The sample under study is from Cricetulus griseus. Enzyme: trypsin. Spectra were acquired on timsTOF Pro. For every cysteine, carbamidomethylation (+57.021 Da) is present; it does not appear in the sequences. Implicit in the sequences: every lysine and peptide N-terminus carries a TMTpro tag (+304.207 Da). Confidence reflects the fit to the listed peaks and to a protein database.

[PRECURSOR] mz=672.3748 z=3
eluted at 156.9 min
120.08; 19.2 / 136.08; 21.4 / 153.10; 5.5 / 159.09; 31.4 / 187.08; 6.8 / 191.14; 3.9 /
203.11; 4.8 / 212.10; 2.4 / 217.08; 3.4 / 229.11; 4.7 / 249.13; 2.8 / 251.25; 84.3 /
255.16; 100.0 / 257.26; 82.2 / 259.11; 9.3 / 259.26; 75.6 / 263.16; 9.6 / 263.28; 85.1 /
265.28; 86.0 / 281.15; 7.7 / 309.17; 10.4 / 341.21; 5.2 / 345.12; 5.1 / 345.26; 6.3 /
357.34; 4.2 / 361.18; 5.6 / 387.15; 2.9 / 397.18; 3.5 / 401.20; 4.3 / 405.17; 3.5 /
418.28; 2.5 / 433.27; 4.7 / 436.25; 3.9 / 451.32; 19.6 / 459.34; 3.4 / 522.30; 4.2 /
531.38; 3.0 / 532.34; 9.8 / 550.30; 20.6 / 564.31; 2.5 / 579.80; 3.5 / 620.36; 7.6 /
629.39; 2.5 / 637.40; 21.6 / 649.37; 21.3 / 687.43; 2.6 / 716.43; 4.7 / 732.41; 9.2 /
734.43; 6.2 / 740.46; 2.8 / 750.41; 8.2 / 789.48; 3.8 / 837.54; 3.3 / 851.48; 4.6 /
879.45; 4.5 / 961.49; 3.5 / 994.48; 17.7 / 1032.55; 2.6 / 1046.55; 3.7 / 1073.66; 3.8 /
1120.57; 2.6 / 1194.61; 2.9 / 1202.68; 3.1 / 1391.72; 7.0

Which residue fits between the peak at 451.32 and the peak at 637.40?
gap=186.08; residue=tryptophan (W); residue mass=186.08

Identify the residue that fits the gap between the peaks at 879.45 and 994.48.
The gap comes to 115.03. The residue that fits is aspartate (D), residue mass 115.03.

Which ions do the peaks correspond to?
| m/z | ion |
|---|---|
| 451.32 | y1 +K |
| 637.40 | y2 +W |
| 436.25 | b1 +M |
| 550.30 | b2 +N |
| 649.37 | b3 +V |
| 750.41 | b4 +T |
| 879.45 | b5 +E |
| 994.48 | b6 +D |
| 732.41 | b4-H2O |
| 522.30 | a2 |
| 159.09 | immonium W |

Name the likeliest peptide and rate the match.
- MNVTEDLSALWK: secure

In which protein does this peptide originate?
Proliferation marker protein Ki-67 isoform X4 (Mki67, A0A9J7JL39), residues 2001 to 2012 (not unique: other genes encoding it, 2).

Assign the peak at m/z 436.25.
Peak m/z 436.25 -> b1: the first residue (M), charge 1+.

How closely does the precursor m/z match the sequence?
Calculated m/z: 672.3758; error: -1.4 ppm.